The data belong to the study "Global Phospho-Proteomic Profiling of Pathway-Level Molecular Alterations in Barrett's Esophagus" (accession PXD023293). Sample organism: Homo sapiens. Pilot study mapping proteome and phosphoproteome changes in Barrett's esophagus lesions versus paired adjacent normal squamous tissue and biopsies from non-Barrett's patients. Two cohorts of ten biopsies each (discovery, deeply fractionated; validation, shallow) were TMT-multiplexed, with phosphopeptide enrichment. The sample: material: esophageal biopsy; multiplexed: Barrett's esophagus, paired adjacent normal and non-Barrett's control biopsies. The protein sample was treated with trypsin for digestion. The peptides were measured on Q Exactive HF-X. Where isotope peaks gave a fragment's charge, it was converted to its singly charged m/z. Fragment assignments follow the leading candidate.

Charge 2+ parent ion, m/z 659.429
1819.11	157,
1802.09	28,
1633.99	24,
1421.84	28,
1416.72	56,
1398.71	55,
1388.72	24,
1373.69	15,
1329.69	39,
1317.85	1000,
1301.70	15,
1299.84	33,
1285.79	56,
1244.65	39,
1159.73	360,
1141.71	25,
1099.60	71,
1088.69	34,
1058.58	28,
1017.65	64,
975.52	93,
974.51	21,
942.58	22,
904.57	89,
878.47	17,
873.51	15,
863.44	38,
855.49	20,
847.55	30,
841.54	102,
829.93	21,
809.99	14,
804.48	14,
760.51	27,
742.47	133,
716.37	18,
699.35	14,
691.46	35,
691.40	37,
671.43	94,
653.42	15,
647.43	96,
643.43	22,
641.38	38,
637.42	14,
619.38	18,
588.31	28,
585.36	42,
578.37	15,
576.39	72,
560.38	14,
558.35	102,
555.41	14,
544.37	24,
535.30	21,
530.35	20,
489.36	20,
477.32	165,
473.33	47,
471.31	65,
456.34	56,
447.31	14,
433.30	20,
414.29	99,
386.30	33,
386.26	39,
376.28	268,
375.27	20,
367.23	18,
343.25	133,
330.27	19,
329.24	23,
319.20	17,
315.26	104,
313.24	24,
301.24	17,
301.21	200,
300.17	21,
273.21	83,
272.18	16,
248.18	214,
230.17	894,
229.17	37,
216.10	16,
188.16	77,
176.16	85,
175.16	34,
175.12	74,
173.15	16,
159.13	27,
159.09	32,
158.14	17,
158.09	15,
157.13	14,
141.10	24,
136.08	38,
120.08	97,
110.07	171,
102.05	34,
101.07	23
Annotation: y1 +K[TMT6plex] at 376.28, y2 +T at 477.32, y3 +V at 576.39, y4 +A at 647.43, y5 +L at 760.51, y6 +S at 847.55, y7 +G at 904.57, y8 +L at 1017.65, b1 +[TMT6plex]-A at 301.21, b2 +L at 414.29, b3 +G at 471.31, b4 +S at 558.35, b5 +L at 671.43, b6 +A at 742.47, b7 +V at 841.54, b8 +T at 942.58, b5-H2O at 653.42, a1 at 273.21, a2 at 386.30, a4 at 530.35, a5 at 643.43, parent at 1317.85, intact tag at 230.17
Candidates, best first:
  [TMT6plex]-ALGSLAVTK[TMT6plex] (99%)
Modified residues: a TMT 6/10/11-plex tag on the N-terminus and a TMT 6/10/11-plex tag on K9 | Calculated monoisotopic mass: 1316.8433 Da | Intensity explained: 53% | Termini: one end was not made by the enzyme | Residues whose order the peaks leave open: none